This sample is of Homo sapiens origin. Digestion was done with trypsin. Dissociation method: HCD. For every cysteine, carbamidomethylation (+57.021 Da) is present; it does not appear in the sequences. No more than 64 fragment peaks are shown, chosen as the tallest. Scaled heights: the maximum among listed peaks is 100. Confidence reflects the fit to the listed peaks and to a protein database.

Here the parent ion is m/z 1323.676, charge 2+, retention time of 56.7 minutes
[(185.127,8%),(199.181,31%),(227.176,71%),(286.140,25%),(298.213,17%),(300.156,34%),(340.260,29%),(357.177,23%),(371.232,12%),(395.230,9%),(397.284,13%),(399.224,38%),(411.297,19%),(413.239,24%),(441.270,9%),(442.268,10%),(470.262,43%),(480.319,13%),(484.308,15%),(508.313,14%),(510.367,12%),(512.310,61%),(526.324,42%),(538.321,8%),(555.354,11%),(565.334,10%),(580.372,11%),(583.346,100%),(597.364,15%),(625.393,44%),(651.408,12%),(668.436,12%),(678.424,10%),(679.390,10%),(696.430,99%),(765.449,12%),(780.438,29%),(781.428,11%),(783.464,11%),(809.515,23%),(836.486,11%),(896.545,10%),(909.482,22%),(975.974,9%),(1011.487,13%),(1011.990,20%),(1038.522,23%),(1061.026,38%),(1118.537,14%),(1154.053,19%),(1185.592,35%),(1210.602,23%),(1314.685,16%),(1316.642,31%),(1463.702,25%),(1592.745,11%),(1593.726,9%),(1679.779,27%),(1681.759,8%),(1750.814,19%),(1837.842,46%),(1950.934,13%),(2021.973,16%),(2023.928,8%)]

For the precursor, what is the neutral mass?
Take the m/z, subtract 1.00728, multiply what remains by 2, and you get 2645.337 Da.

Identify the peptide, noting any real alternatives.
LLIADVAISASEFMFEETRNYVK - high, 99%

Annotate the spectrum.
{"185.127": "internal IA", "199.181": "a2", "227.176": "b2", "286.140": "internal ADV", "298.213": "internal LIA", "300.156": "internal IAD", "340.260": "b3", "357.177": "internal ADVA", "371.232": "internal VAIS", "399.224": "internal IADV", "411.297": "b4", "413.239": "internal LIAD", "508.313": "b5-H2O", "526.324": "b5", "625.393": "b6", "668.436": "a7", "678.424": "b7-H2O", "679.390": "y5", "696.430": "b7", "780.438": "y6", "809.515": "b8", "896.545": "b9", "909.482": "y7", "975.974": "y16 2+", "1011.487": "y17 2+", "1011.990": "y17 2+ M+1", "1038.522": "y8", "1061.026": "y18 2+", "1118.537": "y19 2+", "1154.053": "y20 2+", "1185.592": "y9", "1210.602": "y21 2+", "1314.685": "prec-H2O 2+", "1316.642": "y10", "1463.702": "y11", "1592.745": "y12", "1679.779": "y13", "1750.814": "y14", "1837.842": "y15", "1950.934": "y16", "2021.973": "y17"}

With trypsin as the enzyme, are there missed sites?
n = 1; after R19.

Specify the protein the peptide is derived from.
Long-chain specific acyl-CoA dehydrogenase, mitochondrial (ACADL, P28330), residues 293 to 315.